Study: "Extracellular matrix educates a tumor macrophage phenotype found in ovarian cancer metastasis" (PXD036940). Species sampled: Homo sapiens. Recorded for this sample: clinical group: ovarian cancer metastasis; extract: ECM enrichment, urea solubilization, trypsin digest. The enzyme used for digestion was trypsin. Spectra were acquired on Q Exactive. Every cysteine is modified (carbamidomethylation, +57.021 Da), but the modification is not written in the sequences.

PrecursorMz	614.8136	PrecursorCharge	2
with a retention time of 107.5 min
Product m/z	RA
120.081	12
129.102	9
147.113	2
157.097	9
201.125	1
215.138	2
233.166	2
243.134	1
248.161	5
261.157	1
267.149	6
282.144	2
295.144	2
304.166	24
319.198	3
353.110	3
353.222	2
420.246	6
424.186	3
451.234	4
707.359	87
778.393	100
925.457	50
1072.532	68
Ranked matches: {"[Carbamyl]-IFFAGTETATK": "85%"}
PTMs: carbamylation on the N-terminus | Chemical formula: C56H85N13O18 | Monoisotopic mass: 1227.6136 Da | Error: -0.7 ppm | Residues the ladder does not order: G5-E7
Peak labels:
- 778.393: y8+
- 707.359: y7+
- 1072.532: y10+
- 925.457: y9+
- 304.166: b2+
- 120.081: imm F
- 129.102: a1+
- 157.097: b1+
- 420.246: y4+
- 267.149: FF-CO internal
- 248.161: y2+
- 451.234: b3+
- 319.198: y3+
- 295.144: FF internal
- 147.113: y1+